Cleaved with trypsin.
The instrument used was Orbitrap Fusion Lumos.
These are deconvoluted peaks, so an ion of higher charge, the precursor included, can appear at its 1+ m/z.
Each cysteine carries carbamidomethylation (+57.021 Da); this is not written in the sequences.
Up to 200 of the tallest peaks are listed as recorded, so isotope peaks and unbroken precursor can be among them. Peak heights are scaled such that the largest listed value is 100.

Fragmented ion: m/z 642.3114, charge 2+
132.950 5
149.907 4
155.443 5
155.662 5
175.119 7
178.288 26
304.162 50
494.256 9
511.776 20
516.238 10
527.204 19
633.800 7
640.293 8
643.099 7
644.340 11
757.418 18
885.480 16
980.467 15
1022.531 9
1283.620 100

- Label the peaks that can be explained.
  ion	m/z
y1	175.119
y2	304.162
y4	516.238
y5	644.340
y6	757.418
y7	885.480
y8	1022.531
y8^2	511.776
b4	527.204
b5	640.293
b8	980.467
precursor-NH3^2	633.800
precursor	1283.620

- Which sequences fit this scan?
  1. CTHQLKPDER (prob. 0.99)

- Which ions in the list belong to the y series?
  y1, y2, y4, y5, y6, y7 and y8.

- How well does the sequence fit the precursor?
  Error -0.4 ppm vs. calculated m/z 642.3117.

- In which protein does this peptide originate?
  Myosin-2 essential light chain (Mlc-c, P54357), residues 51 to 60.